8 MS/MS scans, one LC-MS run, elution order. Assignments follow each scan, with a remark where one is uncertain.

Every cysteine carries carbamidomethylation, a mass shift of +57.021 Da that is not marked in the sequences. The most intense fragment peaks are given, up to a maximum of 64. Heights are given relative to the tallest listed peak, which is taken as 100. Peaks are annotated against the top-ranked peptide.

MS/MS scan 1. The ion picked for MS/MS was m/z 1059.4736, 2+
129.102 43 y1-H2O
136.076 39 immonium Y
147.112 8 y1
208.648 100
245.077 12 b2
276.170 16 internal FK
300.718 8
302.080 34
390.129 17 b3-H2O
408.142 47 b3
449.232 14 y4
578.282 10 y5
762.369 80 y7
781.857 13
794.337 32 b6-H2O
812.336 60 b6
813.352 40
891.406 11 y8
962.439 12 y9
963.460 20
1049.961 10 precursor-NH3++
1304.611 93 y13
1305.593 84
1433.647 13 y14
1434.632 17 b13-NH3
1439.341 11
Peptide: EDYFKEPSSAAEPSESSQK via the M+2 peak - confident
Elemental formula: C90H134N22O37; Calculated monoisotopic mass: 2114.9280 Da; Bond coverage: 10 of 18

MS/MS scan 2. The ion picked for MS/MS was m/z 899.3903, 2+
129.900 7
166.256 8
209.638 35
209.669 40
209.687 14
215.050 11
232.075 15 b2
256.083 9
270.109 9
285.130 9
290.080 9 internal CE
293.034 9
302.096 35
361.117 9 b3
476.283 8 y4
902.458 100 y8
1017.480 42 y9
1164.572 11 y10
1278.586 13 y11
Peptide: ACEGTNFDPVDDTVTR via the M+1 peak - probable
Elemental formula: C73H113N21O30S; Calculated monoisotopic mass: 1795.7683 Da; Bond coverage: 7 of 15

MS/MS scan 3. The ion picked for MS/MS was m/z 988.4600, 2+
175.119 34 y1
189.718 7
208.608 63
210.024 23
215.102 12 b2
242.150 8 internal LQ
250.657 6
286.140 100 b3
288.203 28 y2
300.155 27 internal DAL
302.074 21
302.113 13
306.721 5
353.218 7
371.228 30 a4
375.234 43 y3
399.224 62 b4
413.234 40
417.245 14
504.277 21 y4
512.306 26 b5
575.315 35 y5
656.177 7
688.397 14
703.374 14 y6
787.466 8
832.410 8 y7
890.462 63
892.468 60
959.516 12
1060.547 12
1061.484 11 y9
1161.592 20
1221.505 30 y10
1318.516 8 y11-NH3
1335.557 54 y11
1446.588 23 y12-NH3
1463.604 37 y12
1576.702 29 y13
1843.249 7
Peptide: VDALLQNCNDEQAESLR via the M+1 peak - confident
Elemental formula: C79H131N25O32S; Calculated monoisotopic mass: 1973.9113 Da; Bond coverage: 14 of 16

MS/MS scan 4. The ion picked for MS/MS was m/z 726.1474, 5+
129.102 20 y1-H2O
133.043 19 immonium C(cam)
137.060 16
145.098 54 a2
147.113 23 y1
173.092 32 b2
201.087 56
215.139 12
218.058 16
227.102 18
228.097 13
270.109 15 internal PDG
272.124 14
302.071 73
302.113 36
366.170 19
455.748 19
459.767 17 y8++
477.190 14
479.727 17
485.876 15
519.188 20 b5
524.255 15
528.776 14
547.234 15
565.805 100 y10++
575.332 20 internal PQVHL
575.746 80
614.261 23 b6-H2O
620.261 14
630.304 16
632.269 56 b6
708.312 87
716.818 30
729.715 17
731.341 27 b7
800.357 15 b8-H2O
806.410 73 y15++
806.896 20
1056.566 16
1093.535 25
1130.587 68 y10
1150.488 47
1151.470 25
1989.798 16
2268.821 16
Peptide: TAGCELVSTGCSSEPQVHLPPSAEPDGDIHVHLK via the M+2 peak - possible

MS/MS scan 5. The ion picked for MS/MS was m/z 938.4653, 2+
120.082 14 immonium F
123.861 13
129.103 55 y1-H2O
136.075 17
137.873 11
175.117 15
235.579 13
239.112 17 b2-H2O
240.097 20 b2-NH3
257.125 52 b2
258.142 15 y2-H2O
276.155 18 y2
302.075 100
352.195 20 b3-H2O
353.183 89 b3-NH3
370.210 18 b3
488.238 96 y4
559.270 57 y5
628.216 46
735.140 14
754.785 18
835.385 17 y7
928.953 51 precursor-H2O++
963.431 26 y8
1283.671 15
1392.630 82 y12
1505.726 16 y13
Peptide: QQLLSDNIQFEAPDEK via the M+1 peak - confident
Elemental formula: C81H127N21O30; Calculated monoisotopic mass: 1873.9058 Da; Bond coverage: 8 of 15

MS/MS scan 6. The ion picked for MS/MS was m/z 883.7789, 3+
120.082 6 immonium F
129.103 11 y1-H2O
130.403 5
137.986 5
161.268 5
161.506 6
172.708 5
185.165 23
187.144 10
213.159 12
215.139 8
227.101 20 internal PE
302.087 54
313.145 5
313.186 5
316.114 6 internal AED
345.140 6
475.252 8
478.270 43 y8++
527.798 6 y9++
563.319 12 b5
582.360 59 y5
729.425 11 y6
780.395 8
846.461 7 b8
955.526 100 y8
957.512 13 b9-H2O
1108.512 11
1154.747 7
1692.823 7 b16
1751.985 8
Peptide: TKGYLPVSESEAEDSVPEFPPLQK via the M+2 peak - probable
Elemental formula: C119H183N27O41; Calculated monoisotopic mass: 2646.3065 Da; Bond coverage: 6 of 23

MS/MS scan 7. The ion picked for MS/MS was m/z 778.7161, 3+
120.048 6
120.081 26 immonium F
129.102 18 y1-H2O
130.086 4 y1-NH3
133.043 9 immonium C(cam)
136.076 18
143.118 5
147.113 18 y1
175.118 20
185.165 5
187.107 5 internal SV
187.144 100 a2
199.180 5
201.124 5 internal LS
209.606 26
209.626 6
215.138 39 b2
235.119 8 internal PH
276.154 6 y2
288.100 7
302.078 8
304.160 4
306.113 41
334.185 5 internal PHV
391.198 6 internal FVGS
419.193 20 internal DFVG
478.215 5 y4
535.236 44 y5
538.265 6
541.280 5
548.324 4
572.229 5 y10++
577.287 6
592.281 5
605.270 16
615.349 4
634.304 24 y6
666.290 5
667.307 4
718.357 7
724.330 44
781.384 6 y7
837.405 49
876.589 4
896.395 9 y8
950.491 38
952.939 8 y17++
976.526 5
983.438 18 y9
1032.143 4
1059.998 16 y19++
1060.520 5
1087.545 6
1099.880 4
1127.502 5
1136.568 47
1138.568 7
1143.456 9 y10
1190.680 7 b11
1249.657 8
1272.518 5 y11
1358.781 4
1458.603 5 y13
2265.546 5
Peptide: TLTLPHVLSVECSDFVGSDEK via the M+1 peak - confident
Elemental formula: C101H161N25O36S; Calculated monoisotopic mass: 2332.1257 Da; Bond coverage: 13 of 20

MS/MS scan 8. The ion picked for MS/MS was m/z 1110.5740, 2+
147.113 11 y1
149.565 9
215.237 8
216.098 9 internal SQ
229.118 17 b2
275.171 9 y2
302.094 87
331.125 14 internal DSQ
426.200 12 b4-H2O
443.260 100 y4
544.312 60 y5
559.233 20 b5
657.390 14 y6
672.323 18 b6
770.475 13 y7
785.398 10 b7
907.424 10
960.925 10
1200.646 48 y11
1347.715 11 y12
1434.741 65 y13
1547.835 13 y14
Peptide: LDSQDLLSFSEVDIITPAQK via the M+1 peak - confident
Elemental formula: C98H159N23O35; Calculated monoisotopic mass: 2218.1369 Da; Bond coverage: 12 of 19

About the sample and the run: Origin (species): Arabidopsis thaliana. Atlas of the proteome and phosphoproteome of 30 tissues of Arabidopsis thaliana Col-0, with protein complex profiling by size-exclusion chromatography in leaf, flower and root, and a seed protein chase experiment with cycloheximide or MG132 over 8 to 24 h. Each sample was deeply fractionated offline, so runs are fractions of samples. The proteins were cleaved with trypsin. Fragmentation by HCD; spectra measured on Q Exactive HF.